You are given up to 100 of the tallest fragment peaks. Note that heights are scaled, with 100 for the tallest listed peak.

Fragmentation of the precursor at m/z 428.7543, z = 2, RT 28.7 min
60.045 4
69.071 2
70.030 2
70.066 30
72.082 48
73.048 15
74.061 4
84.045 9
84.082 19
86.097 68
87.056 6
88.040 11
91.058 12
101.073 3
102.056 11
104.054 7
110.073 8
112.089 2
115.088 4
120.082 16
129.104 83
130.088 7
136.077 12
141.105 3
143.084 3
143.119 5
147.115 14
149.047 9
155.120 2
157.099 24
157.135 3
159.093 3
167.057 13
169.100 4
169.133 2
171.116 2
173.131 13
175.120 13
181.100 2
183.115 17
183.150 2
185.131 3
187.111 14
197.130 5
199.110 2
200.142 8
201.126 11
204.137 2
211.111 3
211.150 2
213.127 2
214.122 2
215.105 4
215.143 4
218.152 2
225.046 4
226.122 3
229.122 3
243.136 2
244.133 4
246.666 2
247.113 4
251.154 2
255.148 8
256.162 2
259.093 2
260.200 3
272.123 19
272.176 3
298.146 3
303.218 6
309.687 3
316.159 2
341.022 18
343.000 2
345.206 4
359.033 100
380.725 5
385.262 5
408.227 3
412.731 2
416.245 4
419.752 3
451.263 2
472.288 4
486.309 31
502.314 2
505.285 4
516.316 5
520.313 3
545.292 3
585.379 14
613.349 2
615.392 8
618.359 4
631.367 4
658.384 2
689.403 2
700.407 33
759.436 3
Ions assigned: y(1) +R = 175.120, y(2) +P = 272.176, y(3) +L = 385.262, y(4) +T = 486.309, y(5) +V = 585.379, y(6) +D = 700.407, b(2) +GV = 157.099, b(3) +D = 272.123, y(2)-17 = 255.148, a(2) = 129.104, a(3) = 244.133, prec-18^2 = 419.752, int. VT-28 = 173.131, int. VT-18 = 183.115, int. VD-28 = 187.111, int. TL-18 = 197.130, int. VT = 201.126, int. VD = 215.105, int. TL = 215.143, Imm-P = 70.066, Imm-V = 72.082, Imm-T = 74.061, Imm-L/I = 86.097, Imm-D = 88.040, Imm-R-17 = 112.089
Top hit: GVDVTLPR
How sure: firm
Close rivals: -
PTMs: none
Calculated mass: 855.4814 Da
Precursor mass error: +14.7 ppm
Matched intensity: 51%
Backbone bonds with an ion: 6 of 7
From protein: Neuroblast differentiation-associated protein AHNAK (AHNAK, Q09666)
Position in protein: 586-593
Species: Homo sapiens
Residues whose order the peaks leave open: G1-V2

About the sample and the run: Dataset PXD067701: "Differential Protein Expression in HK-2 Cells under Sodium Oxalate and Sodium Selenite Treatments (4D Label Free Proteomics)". This sample is of Homo sapiens origin. The sample: strain: HK-2; material: cells; treatment: sodium oxalate. Proteolytic enzyme: trypsin. Instrument: Q Exactive; fragmentation: HCD.